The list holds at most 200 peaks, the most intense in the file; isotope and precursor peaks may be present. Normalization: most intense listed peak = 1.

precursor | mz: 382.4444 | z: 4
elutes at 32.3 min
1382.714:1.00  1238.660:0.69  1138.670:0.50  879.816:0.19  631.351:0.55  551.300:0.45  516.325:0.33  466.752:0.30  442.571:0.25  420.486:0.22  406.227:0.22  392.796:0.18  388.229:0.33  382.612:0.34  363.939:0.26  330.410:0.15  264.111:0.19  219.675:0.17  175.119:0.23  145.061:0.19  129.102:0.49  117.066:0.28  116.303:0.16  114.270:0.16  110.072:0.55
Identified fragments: 110.072 is immonium H, 117.066 is a2, 145.061 is b2, 175.119 is y1, 388.229 is y3, 442.571 is y11 3+, 516.325 is y4, 551.300 is y9 2+, 631.351 is y5, 1238.660 is y10, 1382.714 is y12
Potential peptides: {"GSGSHLNDKDKNVR": 0.90}
Formula: C61H103N23O23
Bond coverage: 8 of 13
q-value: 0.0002
Taxon: Rattus norvegicus
Observed mass: 1525.748 Da
Order taken from the database: G1-S2, L6-K9, N12-V13

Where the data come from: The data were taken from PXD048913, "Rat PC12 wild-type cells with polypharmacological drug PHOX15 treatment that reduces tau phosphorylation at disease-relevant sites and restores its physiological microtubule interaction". This one is from Rattus norvegicus. Protease used: trypsin. Recorded on Q Exactive.